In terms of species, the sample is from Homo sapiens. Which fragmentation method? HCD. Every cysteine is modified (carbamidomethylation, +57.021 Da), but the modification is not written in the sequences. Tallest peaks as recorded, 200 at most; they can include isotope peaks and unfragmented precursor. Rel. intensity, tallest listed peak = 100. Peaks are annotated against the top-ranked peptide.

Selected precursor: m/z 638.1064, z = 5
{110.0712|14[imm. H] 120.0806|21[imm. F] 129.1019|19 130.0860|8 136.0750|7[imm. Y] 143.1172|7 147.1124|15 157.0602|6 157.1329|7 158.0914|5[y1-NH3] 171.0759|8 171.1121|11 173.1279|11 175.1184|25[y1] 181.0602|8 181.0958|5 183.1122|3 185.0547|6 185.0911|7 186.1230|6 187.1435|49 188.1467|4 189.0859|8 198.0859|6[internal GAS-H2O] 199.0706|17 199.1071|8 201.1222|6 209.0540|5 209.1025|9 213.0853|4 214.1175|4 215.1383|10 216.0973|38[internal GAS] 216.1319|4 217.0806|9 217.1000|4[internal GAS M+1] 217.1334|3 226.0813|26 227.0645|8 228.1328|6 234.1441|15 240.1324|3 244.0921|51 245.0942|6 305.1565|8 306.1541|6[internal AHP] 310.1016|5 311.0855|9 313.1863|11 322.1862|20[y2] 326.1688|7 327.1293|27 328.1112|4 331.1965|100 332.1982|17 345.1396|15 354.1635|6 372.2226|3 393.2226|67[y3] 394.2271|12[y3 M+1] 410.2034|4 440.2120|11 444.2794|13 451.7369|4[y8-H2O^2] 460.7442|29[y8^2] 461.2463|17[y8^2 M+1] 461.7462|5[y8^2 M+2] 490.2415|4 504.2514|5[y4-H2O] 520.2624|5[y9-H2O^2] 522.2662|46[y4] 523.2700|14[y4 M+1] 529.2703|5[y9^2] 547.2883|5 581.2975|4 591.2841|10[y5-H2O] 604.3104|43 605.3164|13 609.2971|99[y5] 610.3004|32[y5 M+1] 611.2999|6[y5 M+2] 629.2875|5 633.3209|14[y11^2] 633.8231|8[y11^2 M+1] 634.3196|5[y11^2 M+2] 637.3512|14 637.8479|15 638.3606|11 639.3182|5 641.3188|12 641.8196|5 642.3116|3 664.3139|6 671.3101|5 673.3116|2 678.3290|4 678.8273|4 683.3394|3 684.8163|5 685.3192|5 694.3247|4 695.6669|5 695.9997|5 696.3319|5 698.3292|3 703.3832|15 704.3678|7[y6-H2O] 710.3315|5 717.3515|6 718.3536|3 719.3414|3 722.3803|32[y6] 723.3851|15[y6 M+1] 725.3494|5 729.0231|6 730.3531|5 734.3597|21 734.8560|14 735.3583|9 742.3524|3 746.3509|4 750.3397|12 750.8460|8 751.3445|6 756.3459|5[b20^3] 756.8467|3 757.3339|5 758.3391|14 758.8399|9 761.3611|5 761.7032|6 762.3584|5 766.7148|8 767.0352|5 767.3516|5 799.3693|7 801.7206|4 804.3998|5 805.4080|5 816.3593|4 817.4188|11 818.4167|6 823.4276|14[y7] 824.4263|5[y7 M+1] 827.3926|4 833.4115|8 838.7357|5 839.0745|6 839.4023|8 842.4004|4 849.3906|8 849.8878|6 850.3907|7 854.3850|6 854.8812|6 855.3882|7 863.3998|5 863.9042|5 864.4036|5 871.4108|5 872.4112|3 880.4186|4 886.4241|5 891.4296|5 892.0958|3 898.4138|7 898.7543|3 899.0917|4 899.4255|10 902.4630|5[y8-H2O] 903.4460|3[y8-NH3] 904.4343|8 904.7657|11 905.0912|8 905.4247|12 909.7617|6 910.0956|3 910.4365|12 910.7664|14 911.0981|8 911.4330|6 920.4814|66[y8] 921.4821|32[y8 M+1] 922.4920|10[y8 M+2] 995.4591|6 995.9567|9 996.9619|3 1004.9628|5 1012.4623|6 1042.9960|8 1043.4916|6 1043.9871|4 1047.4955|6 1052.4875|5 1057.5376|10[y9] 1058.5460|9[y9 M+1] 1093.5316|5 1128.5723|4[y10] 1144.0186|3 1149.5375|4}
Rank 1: [+42.0106]-ALALEYGASCEDIARVCHAHPTLSEAFR
Probability: 90%
Mods: acetylation on the N-terminus | Chemical formula: C137H212N40O44S2 | Explained intensity: 36% | Backbone bonds with an ion: 11 of 27 | Protein: Dihydrolipoyl dehydrogenase, mitochondrial (DLD, P09622) | Organism: Homo sapiens